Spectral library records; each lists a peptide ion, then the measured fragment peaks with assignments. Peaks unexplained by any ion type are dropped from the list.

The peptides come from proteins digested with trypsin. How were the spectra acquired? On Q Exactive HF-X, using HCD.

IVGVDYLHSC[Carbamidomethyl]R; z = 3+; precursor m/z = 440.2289
110.073	15	imm(H)
136.077	76	imm(Y)
175.121	18	y1
185.168	100	a2
213.163	24	b2
272.128	34	internal GVD
280.129	17	y4(2+)
418.203	15	y6(2+)
422.187	40	y3
435.193	9	internal GVDY
475.718	23	y7(2+)
525.252	11	y8(2+)
553.764	44	y9(2+)
559.249	83	y4
603.298	13	y10(2+)
672.336	41	y5
835.397	18	y6
950.431	39	y7
1049.497	11	y8
Probability: 0.99

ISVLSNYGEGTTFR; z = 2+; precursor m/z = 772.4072
120.083	11	imm(F)
136.078	5	imm(Y)
159.115	7	internal SV-CO
173.131	12	a2
175.122	15	y1
183.116	14	b2-H2O
185.168	12	internal VL-CO
187.110	10	internal SV
201.126	34	b2
213.163	10	internal VL
282.185	85	b3-H2O
300.196	36	b3
423.242	7	y3
581.312	24	y5
710.354	10	y6
767.380	64	y7
930.444	34	y8
1044.488	37	y9
1113.502	6	y10-H2O
1114.510	6	y10-H2O isotope
1131.522	100	y10
1244.606	41	y11
1430.701	7	y13
Probability: 0.90